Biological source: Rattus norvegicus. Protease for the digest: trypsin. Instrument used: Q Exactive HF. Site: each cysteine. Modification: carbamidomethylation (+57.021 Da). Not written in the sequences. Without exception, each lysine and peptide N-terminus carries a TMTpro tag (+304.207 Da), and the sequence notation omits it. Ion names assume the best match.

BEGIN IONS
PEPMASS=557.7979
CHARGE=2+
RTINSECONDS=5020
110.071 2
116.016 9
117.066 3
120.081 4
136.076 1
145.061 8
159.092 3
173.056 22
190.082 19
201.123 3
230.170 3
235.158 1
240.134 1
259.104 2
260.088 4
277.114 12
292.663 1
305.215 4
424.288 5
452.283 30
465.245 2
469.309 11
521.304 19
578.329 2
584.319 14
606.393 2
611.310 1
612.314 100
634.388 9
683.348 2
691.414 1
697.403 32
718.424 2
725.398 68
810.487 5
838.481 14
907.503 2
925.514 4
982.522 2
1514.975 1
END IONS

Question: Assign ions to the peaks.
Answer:
117.066	int(SG-CO)
120.081	imm. F
145.061	int(SG)
173.056	y2-NH3
190.082	y2
201.123	int(IS)
259.104	y3-H2O
260.088	y3-NH3
277.114	y3
305.215	whole tag
424.288	a1
452.283	b1
584.319	a2
612.314	b2
697.403	a3
725.398	b3
810.487	a4
838.481	b4
907.503	b5-H2O
925.514	b5

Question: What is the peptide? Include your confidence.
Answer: FCIISGN, 99%

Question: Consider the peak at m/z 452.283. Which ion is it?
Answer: Peak at m/z 452.283, assigned b1: the first residue (F), charge 1+.

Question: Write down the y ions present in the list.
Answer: y2 and y3.

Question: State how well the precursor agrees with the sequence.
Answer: theoretical_mz=557.7979; error=-0.1 ppm.

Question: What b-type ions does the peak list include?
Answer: b1, b2, b3, b4 and b5.